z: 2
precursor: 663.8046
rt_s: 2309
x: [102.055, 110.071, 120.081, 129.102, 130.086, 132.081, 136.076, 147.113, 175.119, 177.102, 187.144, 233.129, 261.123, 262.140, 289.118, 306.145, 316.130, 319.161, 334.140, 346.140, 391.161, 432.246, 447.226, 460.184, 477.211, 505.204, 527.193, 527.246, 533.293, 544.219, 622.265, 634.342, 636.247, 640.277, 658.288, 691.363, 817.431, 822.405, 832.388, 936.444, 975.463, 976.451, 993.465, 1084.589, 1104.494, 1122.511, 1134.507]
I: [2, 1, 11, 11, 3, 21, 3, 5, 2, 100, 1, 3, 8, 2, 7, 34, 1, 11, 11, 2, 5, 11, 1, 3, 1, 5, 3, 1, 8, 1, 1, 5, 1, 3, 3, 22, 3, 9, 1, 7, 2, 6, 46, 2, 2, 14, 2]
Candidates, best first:
#1 [Carbamidomethyl]-FEGNMGTTLGDK [more likely than not]
Fragment ions: 102.055 is E immonium, 120.081 is F immonium, 129.102 is y1-H2O+, 130.086 is y1-NH3+, 147.113 is y1+, 177.102 is a1+, 262.140 is y2+, 306.145 is a2+, 316.130 is b2-H2O+, 319.161 is y3+, 334.140 is b2+, 391.161 is b3+, 432.246 is y4+, 477.211 is a4+, 505.204 is b4+, 533.293 is y5+, 634.342 is y6+, 636.247 is b5+, 691.363 is y7+, 822.405 is y8+, 936.444 is y9+, 975.463 is y10-H2O+, 993.465 is y10+, 1104.494 is y11-H2O+, 1122.511 is y11+

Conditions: Sample organism: Schistosoma mansoni. Experimental condition: material: esophageal fragment; time: adult, 45 days after mouse infection. Protease: trypsin.